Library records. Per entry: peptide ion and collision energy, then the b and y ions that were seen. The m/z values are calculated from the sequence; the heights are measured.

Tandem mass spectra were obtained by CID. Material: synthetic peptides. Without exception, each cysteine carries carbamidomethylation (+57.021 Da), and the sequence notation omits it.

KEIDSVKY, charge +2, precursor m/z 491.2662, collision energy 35
(182.081, 22) "y1"
(258.145, 7) "b2"
(310.176, 30) "y2"
(371.229, 9) "b3"
(400.729, 8) "b7 2+"
(409.245, 24) "y3"
(427.219, 2) "y7 2+"
(486.256, 6) "b4"
(496.277, 8) "y4"
(573.288, 3) "b5"
(611.304, 11) "y5"
(672.356, 100) "b6"
(724.388, 27) "y6"
(800.451, 42) "b7"
(853.430, 49) "y7"

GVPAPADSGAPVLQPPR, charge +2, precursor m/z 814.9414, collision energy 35
(325.187, 2) "b4"
(369.224, 10) "y3"
(497.283, 2) "y4"
(608.304, 2) "b7"
(610.367, 2) "y5"
(652.852, 26) "y13 2+"
(695.336, 2) "b8"
(709.436, 1) "y6"
(736.896, 100) "y15 2+"
(752.357, 1) "b9"
(786.431, 6) "y16 2+"
(823.394, 1) "b10"
(877.525, 1) "y8"
(934.547, 3) "y9"
(1019.516, 1) "b12"
(1021.579, 4) "y10"
(1132.600, 2) "b13"
(1136.606, 2) "y11"
(1260.658, 10) "b14"
(1304.696, 8) "y13"
(1472.786, 2) "y15"

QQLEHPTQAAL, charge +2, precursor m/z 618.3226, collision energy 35
(203.139, 6) "y2"
(257.124, 4) "b2"
(274.176, 4) "y3"
(402.235, 2) "y4"
(481.738, 6) "b8 2+"
(490.264, 2) "y9 2+"
(499.251, 8) "b4"
(503.282, 4) "y5"
(517.257, 22) "b9 2+"
(552.775, 100) "b10 2+"
(554.293, 8) "y10 2+"
(600.335, 31) "y6"
(636.310, 6) "b5"
(737.394, 8) "y7"
(866.437, 4) "y8"
(962.469, 4) "b8"
(979.521, 10) "y9"
(1033.506, 2) "b9"

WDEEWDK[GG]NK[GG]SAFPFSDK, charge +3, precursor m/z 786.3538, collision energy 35
(248.624, 1) "y4 2+"
(262.140, 8) "y2"
(297.150, 2) "y5 2+"
(302.114, 10) "b2"
(349.172, 10) "y3"
(370.684, 5) "y6 2+"
(406.203, 2) "y7 2+"
(431.156, 10) "b3"
(449.719, 6) "y8 2+"
(496.240, 10) "y4"
(552.225, 3) "b7 2+"
(560.199, 17) "b4"
(570.788, 20) "y9 2+"
(593.293, 93) "y5"
(609.247, 7) "b8 2+"
(627.809, 45) "y10 2+"
(730.315, 54) "b9 2+"
(740.361, 57) "y6"
(746.278, 20) "b5"
(748.878, 65) "y11 2+"
(773.831, 18) "b10 2+"
(806.392, 32) "y12 2+"
(809.350, 16) "b11 2+"
(811.398, 52) "y7"
(861.305, 15) "b6"
(882.884, 39) "b12 2+"
(898.430, 100) "y8"
(899.431, 66) "y13 2+"
(931.411, 6) "b13 2+"
(963.953, 40) "y14 2+"
(1004.945, 6) "b14 2+"
(1028.474, 81) "y15 2+"
(1048.461, 9) "b15 2+"
(1085.987, 23) "y16 2+"
(1103.443, 20) "b7"
(1105.974, 6) "b16 2+"
(1140.568, 9) "y9"
(1217.486, 13) "b8"
(1254.611, 8) "y10"
(1496.749, 1) "y11"